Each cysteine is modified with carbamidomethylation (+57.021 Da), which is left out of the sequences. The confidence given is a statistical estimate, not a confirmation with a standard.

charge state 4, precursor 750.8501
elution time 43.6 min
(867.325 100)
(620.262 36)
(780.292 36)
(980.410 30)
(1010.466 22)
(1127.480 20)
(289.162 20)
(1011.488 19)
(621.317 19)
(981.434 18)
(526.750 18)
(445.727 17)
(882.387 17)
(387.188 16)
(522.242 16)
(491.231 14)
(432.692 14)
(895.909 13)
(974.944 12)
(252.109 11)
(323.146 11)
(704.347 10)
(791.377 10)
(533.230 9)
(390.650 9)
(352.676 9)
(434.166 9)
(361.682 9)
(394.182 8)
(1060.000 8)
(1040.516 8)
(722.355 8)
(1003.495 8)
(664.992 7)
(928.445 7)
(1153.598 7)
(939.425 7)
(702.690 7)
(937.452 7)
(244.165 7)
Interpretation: (carb)-AHAAQVTCVAASPHKDSVFLSCSEDNR
Match probability: 0.90
Next best: none
Formula: C123H194N40O44S2
Calculated mass: 2999.3614 Da
Explained intensity: 78%
Stretches of unproven order: A1-H2, V6-T7, P13-V18, E24-D25, N26-R27
Peak annotations: 252.11 b2, 289.16 y2, 323.15 b3, 352.68 b7-H2O^2, 361.68 b7^2, 390.65 y6^2, 394.18 b4, 432.69 b8-H2O^2, 434.17 y7^2, 491.23 b9^2, 522.24 b5, 526.75 b10^2, 533.23 y4, 620.26 y5, 704.35 b7-H2O, 722.36 b7, 780.29 y6, 867.33 y7, 882.39 b8, 895.91 y15^2, 928.45 b18-H2O^2, 937.45 b18^2, 939.43 y16^2, 974.94 y17^2, 980.41 y8, 1010.47 y18^2, 1060.00 y19^2, 1127.48 y9

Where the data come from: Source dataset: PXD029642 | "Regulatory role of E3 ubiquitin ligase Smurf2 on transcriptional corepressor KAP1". The sample derives from Homo sapiens. Sample details: strain: HEK293T; material: cells; genotype: FLAG-KAP1 overexpression. Peptides were produced with trypsin as the protease. Setup: Q Exactive, HCD.